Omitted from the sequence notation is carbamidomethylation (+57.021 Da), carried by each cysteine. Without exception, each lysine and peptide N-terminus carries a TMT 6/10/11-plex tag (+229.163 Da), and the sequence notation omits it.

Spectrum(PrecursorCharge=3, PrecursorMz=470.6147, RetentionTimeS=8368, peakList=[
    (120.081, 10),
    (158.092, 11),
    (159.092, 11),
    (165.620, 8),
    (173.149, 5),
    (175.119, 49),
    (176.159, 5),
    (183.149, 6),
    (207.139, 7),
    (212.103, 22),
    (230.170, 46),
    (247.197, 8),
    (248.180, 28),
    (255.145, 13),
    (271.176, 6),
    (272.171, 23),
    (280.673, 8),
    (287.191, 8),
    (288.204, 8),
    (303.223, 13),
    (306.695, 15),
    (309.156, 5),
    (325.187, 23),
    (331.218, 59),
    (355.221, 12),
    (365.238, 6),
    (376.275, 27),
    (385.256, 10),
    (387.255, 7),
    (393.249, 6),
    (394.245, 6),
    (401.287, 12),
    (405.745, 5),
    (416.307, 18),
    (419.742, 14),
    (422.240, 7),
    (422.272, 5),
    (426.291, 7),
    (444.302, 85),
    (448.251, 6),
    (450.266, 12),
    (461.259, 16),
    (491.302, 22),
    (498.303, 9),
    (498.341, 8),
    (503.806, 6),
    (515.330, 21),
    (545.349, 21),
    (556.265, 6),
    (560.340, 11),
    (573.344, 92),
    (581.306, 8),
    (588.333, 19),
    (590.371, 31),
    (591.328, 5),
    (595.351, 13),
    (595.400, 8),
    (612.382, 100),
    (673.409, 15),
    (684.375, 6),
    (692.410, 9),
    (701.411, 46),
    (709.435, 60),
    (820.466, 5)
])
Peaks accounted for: 612.382 (y_5); 573.344 (b_3); 444.302 (b_2); 709.435 (y_6); 331.218 (b_1); 175.119 (y_1); 230.170 (tag ion); 325.187 (PNL internal); 212.103 (PN internal); 545.349 (a_3); 515.330 (y_4); 416.307 (a_2); 306.695 (y_5^2); 303.223 (a_1); 595.351 (y_5-NH3); 401.287 (y_3); 355.221 (y_6^2); 158.092 (y_1-NH3); 692.410 (y_6-NH3); 498.303 (y_4-NH3); 288.204 (y_2); 422.240 (PPNL internal); 426.291 (b_2-H2O); 271.176 (y_2-NH3); 684.375 (b_4-NH3); 820.466 (y_7-NH3); 309.156 (PPN internal)
First choice: TLEQPPNLLR (confident)
Modified residues: only the fixed ones
Monoisotopic mass: 1408.8241 Da
Explained intensity: 62%
Backbone bonds with an ion: 9 of 9
Protein: Eukaryotic translation initiation factor 4 gamma 1 (EIF4G1, Q04637)
Protein positions: 1534-1543
Precursor neutral mass: 1408.822 Da
Peptide ends: one end was not made by the enzyme
Order not shown by the fragments: none

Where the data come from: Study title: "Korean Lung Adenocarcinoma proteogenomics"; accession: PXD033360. The origin of the sample is Homo sapiens. Experimental condition: material: lung tissue; clinical group: never-smoker lung adenocarcinoma without EGFR or ALK alteration; extract: tryptic peptides, high-pH reversed-phase fraction, global proteome; fraction: 19. Digestion protease: trypsin. Spectra from Q Exactive, fragmentation method HCD.